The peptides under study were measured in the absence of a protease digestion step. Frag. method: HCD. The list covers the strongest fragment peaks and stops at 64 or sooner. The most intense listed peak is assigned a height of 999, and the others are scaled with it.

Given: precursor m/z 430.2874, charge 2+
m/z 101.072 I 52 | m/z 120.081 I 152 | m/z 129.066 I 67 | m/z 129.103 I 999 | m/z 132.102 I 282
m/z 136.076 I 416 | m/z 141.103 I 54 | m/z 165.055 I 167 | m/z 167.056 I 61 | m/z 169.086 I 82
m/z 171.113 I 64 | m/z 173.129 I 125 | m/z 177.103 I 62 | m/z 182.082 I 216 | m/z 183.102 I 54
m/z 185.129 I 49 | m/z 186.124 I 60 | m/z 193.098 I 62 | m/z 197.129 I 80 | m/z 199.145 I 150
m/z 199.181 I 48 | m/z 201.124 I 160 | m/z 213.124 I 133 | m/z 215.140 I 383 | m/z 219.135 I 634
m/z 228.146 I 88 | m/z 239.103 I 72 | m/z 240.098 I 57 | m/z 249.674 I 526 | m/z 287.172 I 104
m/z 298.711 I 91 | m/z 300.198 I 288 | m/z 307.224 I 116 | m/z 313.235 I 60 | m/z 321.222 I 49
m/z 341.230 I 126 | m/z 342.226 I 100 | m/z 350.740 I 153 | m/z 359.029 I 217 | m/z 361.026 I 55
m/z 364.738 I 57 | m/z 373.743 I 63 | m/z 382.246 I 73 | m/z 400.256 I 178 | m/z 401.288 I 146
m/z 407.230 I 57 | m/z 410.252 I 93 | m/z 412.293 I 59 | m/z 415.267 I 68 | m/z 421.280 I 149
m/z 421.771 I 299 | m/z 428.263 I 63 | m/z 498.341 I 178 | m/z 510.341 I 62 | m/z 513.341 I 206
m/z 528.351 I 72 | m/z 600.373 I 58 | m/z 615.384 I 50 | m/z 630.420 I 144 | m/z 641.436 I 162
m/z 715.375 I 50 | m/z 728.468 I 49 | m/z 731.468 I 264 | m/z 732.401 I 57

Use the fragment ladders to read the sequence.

At charge 2+, a precursor m/z of 430.2874 gives a neutral mass of 858.560 Da.

y series, reading in from the C-terminus, initial value water plus a proton (19.018):
y1 132.102: +113.084 = L/I
y2 219.135: +87.033 = S
y ion 630.420: +411.285 = a gap, not read here
y ion 731.468: +101.048 = T
Last y -> MH+ (whole peptide): 128.10 = K

The b series is read from the N-terminus and starts from a proton (1.007):
b ion 287.172: +286.165 = a gap, not read here
b ion 415.267: +128.095 = K
b ion 528.351: +113.084 = L/I
b ion 641.436: +113.085 = L/I
b ion 728.468: +87.032 = S
Interval from the last b ion to the full peptide (MH+ less H2O): 113.09 = L/I

Given the precursor mass, the b ion at 287.172 and the y ion at 630.420 break bonds that are 57.02 apart: G

The matching sequence is KTGKLISL, which has a calculated mass of 858.554 Da. Telling L from I takes more than these masses.

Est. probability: 99%
Annotation: 132.10 -> y1, 219.14 -> y2, 630.42 -> y6, 731.47 -> y7, 287.17 -> b3, 415.27 -> b4, 528.35 -> b5, 641.44 -> b6, 321.22 -> b6 2+, 728.47 -> b7, 364.74 -> b7 2+, 201.12 -> y2-H2O, 213.12 -> b2-NH3, 510.34 -> b5-H2O, 421.28 -> p-H2O 2+, 421.77 -> p-NH3 2+, 400.26 -> internal-TGKL, 412.29 -> internal-GKLI